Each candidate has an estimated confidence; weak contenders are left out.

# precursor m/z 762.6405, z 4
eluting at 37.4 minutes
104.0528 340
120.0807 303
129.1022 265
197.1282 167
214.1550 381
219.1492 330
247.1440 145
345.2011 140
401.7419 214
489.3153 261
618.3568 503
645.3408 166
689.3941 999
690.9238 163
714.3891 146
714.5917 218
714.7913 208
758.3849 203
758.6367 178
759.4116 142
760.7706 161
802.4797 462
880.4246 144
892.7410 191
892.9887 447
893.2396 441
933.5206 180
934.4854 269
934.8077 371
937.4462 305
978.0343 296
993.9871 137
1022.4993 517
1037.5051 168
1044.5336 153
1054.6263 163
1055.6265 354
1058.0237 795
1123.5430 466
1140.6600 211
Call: FVAESGDRDVFGHTQLGGLGAMLAESVKR (confidence 90%)
Mods: none
Chemical formula: C132H211N39O42S
Calculated mass: 3046.5295 Da
Matched intensity: 57%
Bonds covered: 10 of 28
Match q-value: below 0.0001
Protein: Pyrophosphate--fructose 6-phosphate 1-phosphotransferase (pfp, B2UM45)
Protein positions: 254-282
Species: Akkermansia muciniphila
Order not fixed by the main ion series: F1-V2, A3-L16, S26-R29
What each peak is:
y6: 689.3941
b21++: 1058.0237
b20++: 1022.4993
y5: 618.3568
b22++: 1123.5430
y7: 802.4797
imm M: 104.0528
a2: 219.1492
b18++: 937.4462
imm F: 120.0807
y4: 489.3153
y7++: 401.7419
prec-NH3++++: 758.3849
y8: 933.5206
prec-NH3++++ 13C: 758.6367
b2: 247.1440
b16++: 880.4246
y6++: 345.2011
b19++: 993.9871

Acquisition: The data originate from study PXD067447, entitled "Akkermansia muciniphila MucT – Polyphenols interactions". Organism(s): Akkermansia muciniphila ATCC BAA-835. Conditions of this sample: strain: MucT (ATCC BAA-835); material: cells; medium: basal medium; treatment: vehicle control; time: 12 h. The protease used was trypsin. The measurements used Orbitrap Exploris 480 as the mass spectrometer and HCD for fragmentation.